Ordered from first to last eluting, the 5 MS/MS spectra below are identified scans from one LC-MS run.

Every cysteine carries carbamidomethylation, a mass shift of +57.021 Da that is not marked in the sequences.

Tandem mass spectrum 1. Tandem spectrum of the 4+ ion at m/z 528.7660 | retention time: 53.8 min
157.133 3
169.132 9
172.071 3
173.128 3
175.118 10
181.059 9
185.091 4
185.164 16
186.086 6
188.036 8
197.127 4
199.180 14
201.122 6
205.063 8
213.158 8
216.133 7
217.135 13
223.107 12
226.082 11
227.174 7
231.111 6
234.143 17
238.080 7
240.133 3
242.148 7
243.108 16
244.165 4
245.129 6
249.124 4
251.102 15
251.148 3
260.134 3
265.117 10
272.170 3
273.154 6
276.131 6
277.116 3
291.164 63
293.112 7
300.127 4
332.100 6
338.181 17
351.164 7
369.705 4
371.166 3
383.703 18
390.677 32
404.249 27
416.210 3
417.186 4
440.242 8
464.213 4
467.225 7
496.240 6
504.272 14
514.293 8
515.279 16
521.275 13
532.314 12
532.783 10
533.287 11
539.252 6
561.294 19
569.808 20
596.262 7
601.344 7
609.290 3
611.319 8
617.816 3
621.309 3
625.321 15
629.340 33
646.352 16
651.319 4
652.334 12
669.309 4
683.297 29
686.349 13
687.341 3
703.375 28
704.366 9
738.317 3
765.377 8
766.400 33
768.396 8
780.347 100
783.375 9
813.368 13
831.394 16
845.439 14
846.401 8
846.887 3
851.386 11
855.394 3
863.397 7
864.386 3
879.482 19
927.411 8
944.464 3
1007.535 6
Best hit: MREILHVQGGQCGNQIGSK (confidence 0.99)
Ions assigned: 216.13 y(2)-H2O, 234.14 y(2), 243.11 int(QGG), 273.15 y(3)-H2O, 291.16 y(3), 300.13 int(GNQ), 332.10 int(CGN), 371.17 int(QGGQ), 404.25 y(4), 417.19 b(3), 440.24 b(7)^2, 496.24 y(9)^2, 504.27 b(8)^2, 514.29 y(5)-H2O, 515.28 y(5)-NH3, 532.31 y(5), 532.78 b(9)^2, 533.29 b(9)^2 M+1, 561.29 b(10)^2, 625.32 b(11)^2, 646.35 y(6), 686.35 y(7)-NH3, 703.38 y(7), 783.38 y(15)-NH3^2, 846.40 b(15)-NH3^2, 863.40 y(8), 879.48 b(7), 1007.54 b(8)

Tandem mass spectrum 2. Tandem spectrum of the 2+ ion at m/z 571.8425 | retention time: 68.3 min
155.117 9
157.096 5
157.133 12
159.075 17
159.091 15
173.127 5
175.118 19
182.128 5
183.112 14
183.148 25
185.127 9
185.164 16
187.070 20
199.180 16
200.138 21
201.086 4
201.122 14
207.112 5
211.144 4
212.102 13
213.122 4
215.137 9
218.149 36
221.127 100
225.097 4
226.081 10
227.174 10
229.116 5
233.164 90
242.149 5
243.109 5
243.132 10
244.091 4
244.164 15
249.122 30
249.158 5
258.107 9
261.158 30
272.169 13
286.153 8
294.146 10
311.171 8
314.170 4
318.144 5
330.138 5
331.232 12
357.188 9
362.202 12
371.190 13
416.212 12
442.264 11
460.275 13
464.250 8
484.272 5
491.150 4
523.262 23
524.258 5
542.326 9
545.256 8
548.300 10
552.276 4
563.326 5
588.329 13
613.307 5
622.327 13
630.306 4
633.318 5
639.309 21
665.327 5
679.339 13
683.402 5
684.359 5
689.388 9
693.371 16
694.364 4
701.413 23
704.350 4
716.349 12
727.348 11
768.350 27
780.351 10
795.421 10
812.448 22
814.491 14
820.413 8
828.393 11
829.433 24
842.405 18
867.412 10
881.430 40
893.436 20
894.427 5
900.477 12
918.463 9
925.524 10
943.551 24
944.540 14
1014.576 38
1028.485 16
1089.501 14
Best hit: KAELLQEIAK (confidence 0.99)
Ions assigned: 182.13 b(2)-H2O, 183.11 b(2)-NH3, 200.14 b(2), 201.12 y(2)-NH3, 218.15 y(2), 286.15 y(5)-NH3^2, 311.17 b(3)-H2O, 314.17 int(AEL), 331.23 y(3), 371.19 int(LQE), 442.26 b(4), 460.28 y(4), 484.27 int(ELLQ), 563.33 parent-NH3^2, 588.33 y(5), 683.40 b(6), 701.41 y(6), 795.42 b(7)-NH3, 812.45 b(7), 814.49 y(7), 925.52 b(8), 943.55 y(8), 1014.58 y(9)

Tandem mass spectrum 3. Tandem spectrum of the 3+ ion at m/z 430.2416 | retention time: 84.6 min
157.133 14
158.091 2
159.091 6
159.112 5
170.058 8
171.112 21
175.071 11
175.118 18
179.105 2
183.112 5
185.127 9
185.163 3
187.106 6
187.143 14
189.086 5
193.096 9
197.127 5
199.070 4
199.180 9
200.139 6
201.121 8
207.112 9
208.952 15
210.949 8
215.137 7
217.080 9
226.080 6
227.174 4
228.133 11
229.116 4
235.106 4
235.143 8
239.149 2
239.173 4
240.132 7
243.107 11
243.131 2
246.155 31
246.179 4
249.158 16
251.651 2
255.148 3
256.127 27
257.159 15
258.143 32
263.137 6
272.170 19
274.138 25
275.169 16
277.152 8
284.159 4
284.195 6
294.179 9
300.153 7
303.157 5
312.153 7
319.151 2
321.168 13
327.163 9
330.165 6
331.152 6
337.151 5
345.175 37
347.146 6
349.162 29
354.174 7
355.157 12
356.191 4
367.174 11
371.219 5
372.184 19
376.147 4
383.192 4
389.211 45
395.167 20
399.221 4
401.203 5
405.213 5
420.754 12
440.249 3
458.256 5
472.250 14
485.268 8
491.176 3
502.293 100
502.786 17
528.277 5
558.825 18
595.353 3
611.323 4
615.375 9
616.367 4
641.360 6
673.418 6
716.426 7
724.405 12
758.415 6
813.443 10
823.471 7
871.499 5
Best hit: SSVAIDTIINQK (confidence 0.99)
Ions assigned: 175.07 b(2), 251.65 y(4)^2, 256.13 b(3)-H2O, 257.16 y(2)-H2O, 258.14 y(2)-NH3, 274.14 b(3), 275.17 y(2), 284.20 int(VAI), 300.15 int(AID), 312.15 int(IDT-H2O), 327.16 b(4)-H2O, 330.17 int(IDT), 345.18 b(4), 356.19 int(INQ), 372.18 y(3)-NH3, 389.21 y(3), 399.22 int(VAID), 401.20 int(AIDT), 440.25 b(5)-H2O, 458.26 b(5), 485.27 y(4)-NH3, 502.29 y(4), 615.38 y(5), 716.43 y(6), 813.44 y(7)-H2O

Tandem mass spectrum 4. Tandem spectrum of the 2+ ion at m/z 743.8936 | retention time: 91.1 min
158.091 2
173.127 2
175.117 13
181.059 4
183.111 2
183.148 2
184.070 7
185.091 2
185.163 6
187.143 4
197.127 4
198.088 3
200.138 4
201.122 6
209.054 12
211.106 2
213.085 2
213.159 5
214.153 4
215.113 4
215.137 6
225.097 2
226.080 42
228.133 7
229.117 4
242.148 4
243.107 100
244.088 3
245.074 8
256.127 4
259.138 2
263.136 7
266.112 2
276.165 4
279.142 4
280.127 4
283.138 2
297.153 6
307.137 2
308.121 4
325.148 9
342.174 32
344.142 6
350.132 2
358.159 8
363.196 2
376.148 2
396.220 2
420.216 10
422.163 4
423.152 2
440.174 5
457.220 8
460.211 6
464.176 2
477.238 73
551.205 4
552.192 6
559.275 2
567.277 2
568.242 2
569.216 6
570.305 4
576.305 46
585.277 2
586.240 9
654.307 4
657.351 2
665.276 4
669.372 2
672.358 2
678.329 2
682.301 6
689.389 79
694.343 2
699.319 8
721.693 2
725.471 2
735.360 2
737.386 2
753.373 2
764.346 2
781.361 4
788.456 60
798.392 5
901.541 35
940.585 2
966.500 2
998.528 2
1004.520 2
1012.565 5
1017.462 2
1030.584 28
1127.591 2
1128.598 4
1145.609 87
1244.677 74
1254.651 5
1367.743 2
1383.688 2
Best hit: NQVDELVLVGGSTR (confidence 0.95); or NQVDEIVLVGGSTR (confidence 0.05)
Ions assigned for the first candidate: 158.09 y(1)-NH3, 175.12 y(1), 185.16 int(LV-CO), 200.14 int(QV-CO), 213.16 int(LV), 215.11 a(2), 225.10 b(2)-H2O, 226.08 b(2)-NH3, 228.13 int(QV), 243.11 b(2), 245.07 int(DE), 259.14 y(2)-NH3, 276.17 y(2), 325.15 b(3)-NH3, 342.17 b(3), 344.14 int(VDE), 358.16 int(DEL), 363.20 y(3), 420.22 y(4), 440.17 b(4)-NH3, 460.21 y(5)-NH3, 477.24 y(5), 559.28 y(6)-NH3, 569.22 b(5)-NH3, 576.31 y(6), 586.24 b(5), 672.36 y(7)-NH3, 682.30 b(6)-NH3, 689.39 y(7), 699.32 b(6), 781.36 b(7)-NH3, 788.46 y(8), 798.39 b(7), 901.54 y(9), 1012.57 y(10)-H2O, 1030.58 y(10), 1127.59 y(11)-H2O, 1145.61 y(11), 1244.68 y(12)

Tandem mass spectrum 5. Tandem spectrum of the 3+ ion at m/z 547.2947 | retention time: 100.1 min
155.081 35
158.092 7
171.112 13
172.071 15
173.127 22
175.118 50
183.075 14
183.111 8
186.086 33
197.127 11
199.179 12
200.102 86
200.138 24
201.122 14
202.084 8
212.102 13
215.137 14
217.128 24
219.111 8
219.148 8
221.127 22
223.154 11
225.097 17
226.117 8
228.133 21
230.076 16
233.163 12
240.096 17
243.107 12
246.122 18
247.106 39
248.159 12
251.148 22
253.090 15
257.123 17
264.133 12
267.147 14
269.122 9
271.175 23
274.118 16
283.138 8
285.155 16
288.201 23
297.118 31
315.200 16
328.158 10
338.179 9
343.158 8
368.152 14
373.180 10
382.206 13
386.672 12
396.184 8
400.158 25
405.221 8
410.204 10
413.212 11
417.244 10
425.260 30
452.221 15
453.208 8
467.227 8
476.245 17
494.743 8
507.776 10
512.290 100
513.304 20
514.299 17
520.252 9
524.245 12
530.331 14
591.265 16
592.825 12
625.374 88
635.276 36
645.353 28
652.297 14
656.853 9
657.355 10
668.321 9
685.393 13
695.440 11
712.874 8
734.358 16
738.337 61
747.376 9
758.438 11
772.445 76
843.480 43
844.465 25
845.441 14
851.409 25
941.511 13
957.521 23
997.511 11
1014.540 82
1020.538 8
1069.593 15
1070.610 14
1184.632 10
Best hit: GAAQGAGLGNAFLSHIR (confidence 0.99)
Ions assigned: 158.09 y(1)-NH3, 175.12 y(1), 186.09 int(GAG), 200.10 b(3), 228.13 int(GLG), 243.11 int(GNA), 257.12 int(AQG), 271.18 y(2)-NH3, 285.16 int(LGN), 288.20 y(2), 328.16 b(4), 338.18 int(LSH), 368.15 b(5)-NH3, 425.26 y(3), 507.78 y(9)^2, 512.29 y(4), 592.83 y(11)^2, 625.37 y(5), 656.85 y(13)^2, 657.36 y(13)^2 M+1, 668.32 b(15)-NH3^2, 772.45 y(6), 843.48 y(7), 957.52 y(8), 997.51 y(9)-NH3, 1014.54 y(9), 1184.63 y(11)

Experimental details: Digestion: trypsin. Acquisition was done on Q Exactive.